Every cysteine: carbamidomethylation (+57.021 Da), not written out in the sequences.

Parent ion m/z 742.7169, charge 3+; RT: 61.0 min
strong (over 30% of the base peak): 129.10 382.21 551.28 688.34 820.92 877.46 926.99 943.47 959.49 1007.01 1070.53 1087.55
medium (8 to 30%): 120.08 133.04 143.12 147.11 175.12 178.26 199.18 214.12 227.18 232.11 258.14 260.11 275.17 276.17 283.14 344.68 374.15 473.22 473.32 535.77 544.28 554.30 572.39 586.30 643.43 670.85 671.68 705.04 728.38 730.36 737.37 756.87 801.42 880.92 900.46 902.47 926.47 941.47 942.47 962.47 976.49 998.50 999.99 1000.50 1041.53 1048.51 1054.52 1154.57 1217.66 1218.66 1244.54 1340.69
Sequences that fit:
* [+43.0058]-AVCVLKGDGPVQGTIHFEQK: medium
Measured neutral mass: 2225.129 Da
Interpreted peaks: y1 147.11, y2 275.17, y4 551.28, y5 688.34, y5++ 344.68, y6 801.42, y7 902.47, y8 959.49, y9 1087.55, y9++ 544.28, y12 1340.69, y12++ 670.85, y14++ 756.87, y15++ 820.92, y16++ 877.46, y17++ 926.99, y18++ 1007.01, y18+++ 671.68, b2 214.12, b3 374.15, b4 473.22, b5 586.30, b9 943.47, b18++ 976.49, y1-H2O 129.10, y2-NH3 258.14, y8-NH3 942.47, y9-NH3 1070.53, y9-NH3++ 535.77, y18-NH3++ 998.50, int VC-CO 232.11, int VC 260.11, int GPVQ 382.21, imm. F 120.08, imm. C(cam) 133.04

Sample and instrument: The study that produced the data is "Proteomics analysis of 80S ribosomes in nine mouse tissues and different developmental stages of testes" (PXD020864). The sample originates from Mus musculus. Experimental condition: material: kidney; time: adult; extract: 80S ribosome (monosome) proteins. Digestion: trypsin. The mass spectrometer used was Orbitrap Fusion Lumos, with HCD as the fragmentation method.